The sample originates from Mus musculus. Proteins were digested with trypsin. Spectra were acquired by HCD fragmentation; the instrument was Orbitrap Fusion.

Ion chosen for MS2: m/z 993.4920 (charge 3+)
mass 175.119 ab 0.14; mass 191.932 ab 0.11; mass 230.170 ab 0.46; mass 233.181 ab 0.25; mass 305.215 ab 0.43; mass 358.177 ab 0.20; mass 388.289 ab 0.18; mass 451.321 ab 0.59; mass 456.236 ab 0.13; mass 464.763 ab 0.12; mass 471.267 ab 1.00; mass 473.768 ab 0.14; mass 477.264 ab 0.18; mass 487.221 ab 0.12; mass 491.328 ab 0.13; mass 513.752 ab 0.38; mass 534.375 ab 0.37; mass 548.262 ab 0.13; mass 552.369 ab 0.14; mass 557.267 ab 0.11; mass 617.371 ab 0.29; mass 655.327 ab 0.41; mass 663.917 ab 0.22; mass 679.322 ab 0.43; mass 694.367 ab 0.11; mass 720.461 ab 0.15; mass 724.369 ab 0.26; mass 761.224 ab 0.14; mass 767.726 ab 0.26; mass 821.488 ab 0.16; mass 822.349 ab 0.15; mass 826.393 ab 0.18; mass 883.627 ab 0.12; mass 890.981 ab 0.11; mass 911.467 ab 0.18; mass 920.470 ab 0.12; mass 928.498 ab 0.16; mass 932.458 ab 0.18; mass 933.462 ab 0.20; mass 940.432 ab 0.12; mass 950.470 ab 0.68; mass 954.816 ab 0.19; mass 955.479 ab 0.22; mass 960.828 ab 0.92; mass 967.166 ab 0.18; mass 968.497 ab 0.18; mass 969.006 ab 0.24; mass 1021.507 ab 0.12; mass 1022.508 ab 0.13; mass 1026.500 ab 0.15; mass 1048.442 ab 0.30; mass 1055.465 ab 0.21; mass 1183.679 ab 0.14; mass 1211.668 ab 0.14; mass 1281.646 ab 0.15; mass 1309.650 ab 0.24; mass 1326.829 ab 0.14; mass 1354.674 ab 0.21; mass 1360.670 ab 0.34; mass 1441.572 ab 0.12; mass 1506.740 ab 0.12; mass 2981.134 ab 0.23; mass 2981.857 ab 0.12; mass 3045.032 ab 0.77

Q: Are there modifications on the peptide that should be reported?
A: Yes, as follows: a TMTpro tag on the N-terminus, phosphorylation on S8, a TMTpro tag on K18 and a TMTpro tag on K19.

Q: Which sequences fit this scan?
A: [+304.2071]-GDSDFNDS[+79.9663]DSDISGDALK[+304.2071]K[+304.2071]
Conf.: fairly confident, 95%
Other possibilities: [+304.2071]-GDSDFNDSDS[+79.9663]DISGDALK[+304.2071]K[+304.2071] (doubtful, 5%)

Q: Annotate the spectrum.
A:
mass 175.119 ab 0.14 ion none; mass 191.932 ab 0.11 ion none; mass 230.170 ab 0.46 ion none; mass 233.181 ab 0.25 ion none; mass 305.215 ab 0.43 ion whole tag; mass 358.177 ab 0.20 ion none; mass 388.289 ab 0.18 ion none; mass 451.321 ab 0.59 ion y1; mass 456.236 ab 0.13 ion none; mass 464.763 ab 0.12 ion none; mass 471.267 ab 1.00 ion none; mass 473.768 ab 0.14 ion none; mass 477.264 ab 0.18 ion b2; mass 487.221 ab 0.12 ion none; mass 491.328 ab 0.13 ion none; mass 513.752 ab 0.38 ion none; mass 534.375 ab 0.37 ion y4++; mass 548.262 ab 0.13 ion none; mass 552.369 ab 0.14 ion none; mass 557.267 ab 0.11 ion none; mass 617.371 ab 0.29 ion none; mass 655.327 ab 0.41 ion none; mass 663.917 ab 0.22 ion y7++; mass 679.322 ab 0.43 ion b4; mass 694.367 ab 0.11 ion none; mass 720.461 ab 0.15 ion y8++; mass 724.369 ab 0.26 ion none; mass 761.224 ab 0.14 ion none; mass 767.726 ab 0.26 ion none; mass 821.488 ab 0.16 ion y10++; mass 822.349 ab 0.15 ion none; mass 826.393 ab 0.18 ion b5; mass 883.627 ab 0.12 ion y2; mass 890.981 ab 0.11 ion none; mass 911.467 ab 0.18 ion none; mass 920.470 ab 0.12 ion none; mass 928.498 ab 0.16 ion none; mass 932.458 ab 0.18 ion none; mass 933.462 ab 0.20 ion none; mass 940.432 ab 0.12 ion b6; mass 950.470 ab 0.68 ion none; mass 954.816 ab 0.19 ion none; mass 955.479 ab 0.22 ion none; mass 960.828 ab 0.92 ion precursor-H3PO4+++; mass 967.166 ab 0.18 ion none; mass 968.497 ab 0.18 ion none; mass 969.006 ab 0.24 ion none; mass 1021.507 ab 0.12 ion none; mass 1022.508 ab 0.13 ion none; mass 1026.500 ab 0.15 ion none; mass 1048.442 ab 0.30 ion none; mass 1055.465 ab 0.21 ion b7; mass 1183.679 ab 0.14 ion none; mass 1211.668 ab 0.14 ion none; mass 1281.646 ab 0.15 ion none; mass 1309.650 ab 0.24 ion none; mass 1326.829 ab 0.14 ion y7; mass 1354.674 ab 0.21 ion none; mass 1360.670 ab 0.34 ion none; mass 1441.572 ab 0.12 ion b11-H3PO4; mass 1506.740 ab 0.12 ion none; mass 2981.134 ab 0.23 ion none; mass 2981.857 ab 0.12 ion none; mass 3045.032 ab 0.77 ion none

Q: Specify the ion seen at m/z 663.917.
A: The signal at m/z 663.917 corresponds to y7++, namely the last 7 residues (SGDALKK), charge 2+.

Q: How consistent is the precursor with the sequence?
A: Using the theoretical m/z of 993.4865, one obtains an error of +5.6 ppm.

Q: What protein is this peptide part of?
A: Protocadherin-8 (Pcdh8, Q7TSK3), residues 919 to 937.